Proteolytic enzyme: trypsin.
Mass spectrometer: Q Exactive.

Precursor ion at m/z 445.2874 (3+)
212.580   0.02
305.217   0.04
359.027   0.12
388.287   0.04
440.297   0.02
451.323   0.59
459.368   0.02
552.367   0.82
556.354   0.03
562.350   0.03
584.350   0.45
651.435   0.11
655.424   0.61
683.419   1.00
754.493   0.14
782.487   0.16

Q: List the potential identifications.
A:
1. GRILSGVVTK(+304.21) 0.99

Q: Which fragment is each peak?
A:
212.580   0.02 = n/a
305.217   0.04 = cleaved tag
359.027   0.12 = n/a
388.287   0.04 = n/a
440.297   0.02 = b4+
451.323   0.59 = y1+
459.368   0.02 = n/a
552.367   0.82 = y2+
556.354   0.03 = a6+
562.350   0.03 = n/a
584.350   0.45 = b6+
651.435   0.11 = y3+
655.424   0.61 = a7+
683.419   1.00 = b7+
754.493   0.14 = a8+
782.487   0.16 = b8+

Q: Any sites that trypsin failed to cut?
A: Count: 1. Location: after R2.

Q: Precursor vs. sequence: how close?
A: Taking 445.2877 as the calculated m/z, the error equals -0.8 ppm.

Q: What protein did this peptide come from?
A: Small ribosomal subunit protein uS17 (RPS11, P62280), residues 70 to 79.